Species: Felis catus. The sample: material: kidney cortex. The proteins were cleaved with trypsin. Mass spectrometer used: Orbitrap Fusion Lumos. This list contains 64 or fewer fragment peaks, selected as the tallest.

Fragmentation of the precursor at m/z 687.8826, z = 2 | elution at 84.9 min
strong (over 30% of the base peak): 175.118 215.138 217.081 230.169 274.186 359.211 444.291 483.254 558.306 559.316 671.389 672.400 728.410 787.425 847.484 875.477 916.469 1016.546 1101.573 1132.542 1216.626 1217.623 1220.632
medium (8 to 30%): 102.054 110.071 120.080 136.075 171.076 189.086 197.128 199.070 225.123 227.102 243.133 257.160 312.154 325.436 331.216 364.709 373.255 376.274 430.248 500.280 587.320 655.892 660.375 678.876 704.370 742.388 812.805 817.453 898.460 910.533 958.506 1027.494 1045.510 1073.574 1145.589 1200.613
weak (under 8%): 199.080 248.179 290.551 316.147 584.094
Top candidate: [TMT6plex]-EAQIGFPEVR, probability 0.99
PTMs: a TMT 6/10/11-plex tag on the N-terminus
Mass error: +0.0 ppm
Backbone bonds with an ion: 8 of 9
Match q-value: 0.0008
Protein: Peroxisomal bifunctional enzyme (EHHADH, A0ABI8A615)
Residues: 200-209
Organism: Felis catus
Order not shown by the fragments: P7-E8
Interpreted peaks: {"102.05": "E immonium", "120.08": "F immonium", "175.12": "y1", "230.17": "cleaved tag", "257.16": "y2-17", "274.19": "y2", "331.22": "a1", "359.21": "b1", "430.25": "b2", "483.25": "y4-17", "500.28": "y4", "558.31": "b3", "671.39": "b4", "678.88": "p-18^2", "704.37": "y6", "728.41": "b5", "817.45": "y7", "847.48": "a6", "875.48": "b6", "1016.55": "y9", "1073.57": "a8", "1101.57": "b8"}